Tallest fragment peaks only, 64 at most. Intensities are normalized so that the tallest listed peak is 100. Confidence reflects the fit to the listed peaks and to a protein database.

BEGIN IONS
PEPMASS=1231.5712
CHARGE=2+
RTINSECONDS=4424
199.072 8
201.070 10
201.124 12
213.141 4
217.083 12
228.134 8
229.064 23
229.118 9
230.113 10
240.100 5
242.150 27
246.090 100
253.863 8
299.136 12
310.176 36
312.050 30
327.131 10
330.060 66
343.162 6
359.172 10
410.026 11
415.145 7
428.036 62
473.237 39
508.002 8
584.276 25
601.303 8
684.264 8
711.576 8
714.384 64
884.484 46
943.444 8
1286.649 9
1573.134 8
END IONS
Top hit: MNIDTDTQWATWDGILQYYK
How sure: strong
Close rivals: n/a
Mods: none
Elemental formula: C112H160N26O35S
Backbone bonds with an ion: 8 of 19
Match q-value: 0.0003
Peak assignments: 246.090 b(2), 714.384 y(5), 884.484 y(7), 473.237 y(3), 310.176 y(2), 242.150 int(LQ), 584.276 y(4)-17, 229.064 b(2)-17, 299.136 int(YY-28), 201.124 int(ID-28), 217.083 int(DT), 359.172 b(3), 230.113 int(TQ), 327.131 int(YY), 1286.649 y(10), 229.118 int(ID), 228.134 int(NI), 601.303 y(4), 199.072 int(DT-18), 343.162 int(NID)

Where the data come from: Protein digestion was performed with trypsin.